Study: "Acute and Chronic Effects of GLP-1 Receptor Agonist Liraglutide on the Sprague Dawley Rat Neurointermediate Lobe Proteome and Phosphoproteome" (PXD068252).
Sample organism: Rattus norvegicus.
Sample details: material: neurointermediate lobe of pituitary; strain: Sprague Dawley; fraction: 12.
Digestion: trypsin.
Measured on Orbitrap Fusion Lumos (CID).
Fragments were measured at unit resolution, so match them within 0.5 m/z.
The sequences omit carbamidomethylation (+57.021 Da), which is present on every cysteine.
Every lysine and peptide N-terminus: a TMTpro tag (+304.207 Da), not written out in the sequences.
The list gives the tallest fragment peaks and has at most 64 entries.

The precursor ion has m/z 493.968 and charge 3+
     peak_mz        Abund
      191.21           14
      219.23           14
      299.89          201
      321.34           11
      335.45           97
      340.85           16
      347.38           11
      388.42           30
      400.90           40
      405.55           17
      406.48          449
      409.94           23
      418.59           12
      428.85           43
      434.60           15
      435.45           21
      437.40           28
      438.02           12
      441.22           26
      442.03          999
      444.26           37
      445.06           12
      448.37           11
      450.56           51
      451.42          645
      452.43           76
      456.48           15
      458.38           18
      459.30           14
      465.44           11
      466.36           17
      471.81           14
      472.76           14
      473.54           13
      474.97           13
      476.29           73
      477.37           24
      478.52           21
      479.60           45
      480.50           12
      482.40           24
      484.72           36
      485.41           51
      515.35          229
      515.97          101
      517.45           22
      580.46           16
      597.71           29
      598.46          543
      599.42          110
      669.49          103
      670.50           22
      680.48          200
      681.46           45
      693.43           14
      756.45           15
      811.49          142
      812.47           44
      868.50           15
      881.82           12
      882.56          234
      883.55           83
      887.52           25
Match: LVYMAFK
How sure: high
Mods: only the fixed ones; Elemental formula: C59[13C]14H116N10[15N]4O15S; Protein: Dihydropyrimidinase-related protein 2 (Dpysl2, P47942); Position in protein: 165-171; Neutral mass: 1478.882 Da; Peptide ends: one end was not made by the enzyme
Assignments: y2++ at 299.89; y3++ at 335.45; y4++ at 400.90; b4++ at 406.48; b5++ at 442.03; y1 at 451.42; y1 isotope at 452.43; y5++ at 482.40; b6++ at 515.35; b2 at 517.45; y2 at 598.46; y2 isotope at 599.42; y3 at 669.49; y3 isotope at 670.50; b3 at 680.48; b3 isotope at 681.46; b4 at 811.49; b4 isotope at 812.47; b5 at 882.56; b5 isotope at 883.55